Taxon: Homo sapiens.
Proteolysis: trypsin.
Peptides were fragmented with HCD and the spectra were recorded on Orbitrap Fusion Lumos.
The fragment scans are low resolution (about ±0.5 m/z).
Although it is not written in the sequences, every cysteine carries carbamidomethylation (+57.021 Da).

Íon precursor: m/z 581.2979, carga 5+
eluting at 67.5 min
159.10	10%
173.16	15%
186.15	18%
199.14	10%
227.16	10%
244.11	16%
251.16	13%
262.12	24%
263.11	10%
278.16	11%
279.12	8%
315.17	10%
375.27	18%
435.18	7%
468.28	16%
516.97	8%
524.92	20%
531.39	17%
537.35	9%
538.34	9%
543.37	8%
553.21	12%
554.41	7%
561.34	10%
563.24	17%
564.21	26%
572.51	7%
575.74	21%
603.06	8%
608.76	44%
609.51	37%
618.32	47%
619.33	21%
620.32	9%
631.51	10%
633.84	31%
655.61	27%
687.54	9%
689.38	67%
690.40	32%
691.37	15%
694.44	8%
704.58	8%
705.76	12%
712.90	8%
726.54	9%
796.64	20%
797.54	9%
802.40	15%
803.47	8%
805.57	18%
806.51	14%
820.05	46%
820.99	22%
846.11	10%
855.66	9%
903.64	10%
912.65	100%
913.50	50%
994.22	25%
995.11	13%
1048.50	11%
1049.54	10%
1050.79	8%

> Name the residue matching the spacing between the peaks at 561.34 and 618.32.
Peak-to-peak difference 56.98; matches glycine (G), residue mass 57.02.

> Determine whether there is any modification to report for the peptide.
The answer is no.

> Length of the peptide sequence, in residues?
The peptide has 26 residues.

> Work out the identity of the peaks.
159.10 is imm(W), 186.15 is b2, 244.11 is y2-H2O, 262.12 is y2, 375.27 is y3, 543.37 is y4-H2O, 561.34 is y4, 608.76 is b17+++ or y16+++, 618.32 is y5, 619.33 is y5 isotope, 689.38 is y6, 690.40 is y6 isotope, 712.90 is y19+++, 726.54 is y13++ or b13++, 796.64 is b15-H2O++, 802.40 is y7, 803.47 is y7 isotope, 805.57 is b15++, 846.11 is b16-H2O++, 912.65 is b17++, 994.22 is b18++

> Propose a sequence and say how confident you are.
1. GKPEAHFSLIHYAGTVDYNIAGWLDK (confidence 0.99)